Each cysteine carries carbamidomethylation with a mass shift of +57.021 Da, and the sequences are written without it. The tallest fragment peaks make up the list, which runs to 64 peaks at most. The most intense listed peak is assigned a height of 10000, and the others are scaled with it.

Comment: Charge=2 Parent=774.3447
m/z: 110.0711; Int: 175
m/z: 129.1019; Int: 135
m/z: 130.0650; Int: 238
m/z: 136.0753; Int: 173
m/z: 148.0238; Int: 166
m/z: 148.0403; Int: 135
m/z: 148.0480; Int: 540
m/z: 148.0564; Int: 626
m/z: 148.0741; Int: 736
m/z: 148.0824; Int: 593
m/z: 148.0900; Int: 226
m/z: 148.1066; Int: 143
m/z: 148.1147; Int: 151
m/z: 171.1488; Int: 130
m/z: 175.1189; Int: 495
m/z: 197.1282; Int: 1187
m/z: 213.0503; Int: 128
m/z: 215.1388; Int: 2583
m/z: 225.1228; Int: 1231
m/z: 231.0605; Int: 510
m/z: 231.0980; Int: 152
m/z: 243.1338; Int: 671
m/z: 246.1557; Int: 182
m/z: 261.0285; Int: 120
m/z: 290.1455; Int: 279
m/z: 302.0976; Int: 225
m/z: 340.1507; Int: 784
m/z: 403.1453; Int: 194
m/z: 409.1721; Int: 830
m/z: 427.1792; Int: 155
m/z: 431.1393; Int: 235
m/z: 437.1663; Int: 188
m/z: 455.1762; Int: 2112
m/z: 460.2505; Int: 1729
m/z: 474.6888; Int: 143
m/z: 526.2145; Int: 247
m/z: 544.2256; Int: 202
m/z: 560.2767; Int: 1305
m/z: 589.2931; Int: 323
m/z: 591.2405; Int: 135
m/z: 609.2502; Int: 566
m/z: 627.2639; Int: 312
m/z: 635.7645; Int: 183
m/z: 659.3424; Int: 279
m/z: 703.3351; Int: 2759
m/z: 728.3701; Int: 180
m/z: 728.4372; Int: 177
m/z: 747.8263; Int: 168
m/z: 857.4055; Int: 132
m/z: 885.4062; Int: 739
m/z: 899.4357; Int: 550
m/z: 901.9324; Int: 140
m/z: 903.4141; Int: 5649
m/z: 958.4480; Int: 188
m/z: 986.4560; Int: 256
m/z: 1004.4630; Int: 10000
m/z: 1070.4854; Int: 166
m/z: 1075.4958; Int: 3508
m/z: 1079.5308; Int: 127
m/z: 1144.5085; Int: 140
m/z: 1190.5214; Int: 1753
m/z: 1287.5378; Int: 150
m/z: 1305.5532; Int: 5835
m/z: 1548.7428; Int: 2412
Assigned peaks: y1 at 175.12, y2 at 290.15, y4 at 460.25, y5 at 589.29, y6 at 703.34, y8 at 903.41, y9 at 1004.46, y10 at 1075.50, y11 at 1190.52, y12 at 1305.55, b2 at 243.13, b5 at 544.23, y8-H2O at 885.41, y9-H2O at 986.46, y12-H2O at 1287.54, b2-H2O at 225.12, b3-H2O at 340.15, b4-H2O at 455.18, b5-H2O at 526.21, b6-H2O at 627.26, a2 at 215.14, internal DD at 231.06, internal TE at 231.10, internal DDA at 302.10, internal DDAT at 403.15
Possible identities:
- ELDDATEANEGLS(fo)R (probable, 90%)
PTMs: formylation on S13 | Molecular formula: C61H98N18O29 | Precursor error: +0.1 ppm | Source protein: Myosin-10 (MYH10, P35580) | Location: 1906-1919 | Species: Homo sapiens | Measured neutral mass: 1546.675 Da | Order not fixed by the main ion series: E1-L2, E7-A8, G11-L12

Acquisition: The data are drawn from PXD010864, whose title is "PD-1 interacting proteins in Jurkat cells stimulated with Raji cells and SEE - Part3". This sample is of Homo sapiens origin. Affinity purification-mass spectrometry of Twin-Strep-tagged PD-1 expressed in Jurkat T cells to define the PD-1 interactome after contact with Raji B cells, with or without PD-L1 and the superantigen SEE. Cells were lysed before or 2 and 5 min after contact, with untagged PD-1 Jurkat cells as specificity controls, in three biological replicates. The runs here are peak lists from data-dependent runs used for spectral library building. Sample details: strain: Jurkat T cells with Raji B cells; material: cell lysate; extract: Strep-Tactin affinity purification of PD-1 complexes. Proteins were digested with trypsin. Data acquired on Orbitrap Fusion Lumos. Charge deconvolution was applied to those fragments whose charge was readable.